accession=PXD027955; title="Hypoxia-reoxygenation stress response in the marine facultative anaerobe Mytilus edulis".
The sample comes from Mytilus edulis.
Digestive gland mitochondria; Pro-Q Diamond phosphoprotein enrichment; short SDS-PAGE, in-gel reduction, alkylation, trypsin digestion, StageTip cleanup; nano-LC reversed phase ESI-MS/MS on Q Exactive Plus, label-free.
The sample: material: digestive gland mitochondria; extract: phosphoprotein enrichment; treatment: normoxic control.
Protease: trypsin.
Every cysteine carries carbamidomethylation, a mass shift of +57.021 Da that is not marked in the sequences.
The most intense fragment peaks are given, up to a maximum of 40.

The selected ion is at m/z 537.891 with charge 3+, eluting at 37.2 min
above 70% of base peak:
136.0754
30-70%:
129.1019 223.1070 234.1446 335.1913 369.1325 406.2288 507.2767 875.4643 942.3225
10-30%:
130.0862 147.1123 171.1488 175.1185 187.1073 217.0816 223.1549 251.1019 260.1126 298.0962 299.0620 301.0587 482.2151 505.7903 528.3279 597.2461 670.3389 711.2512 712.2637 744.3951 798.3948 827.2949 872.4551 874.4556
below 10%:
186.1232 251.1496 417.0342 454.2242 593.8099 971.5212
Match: ACHIDDDDYTATSK, near certain
PTMs: only the fixed ones
Share of listed intensity explained: 61%
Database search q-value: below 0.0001
Precursor neutral mass: 1610.651 Da
Assigned peaks: 147.1123: y1+, 234.1446: y2+, 335.1913: y3+, 406.2288: y4+, 507.2767: y5+, 670.3389: y6+, 369.1325: b3+, 482.2151: b4+, 597.2461: b5+, 712.2637: b6+, 827.2949: b7+, 942.3225: b8+, 129.1019: y1-H2O+, 130.0862: y1-NH3+, 454.2242: a4+, 223.1549: HI-CO internal, 251.1496: HI internal, 298.0962: CH internal, 136.0754: imm(Y)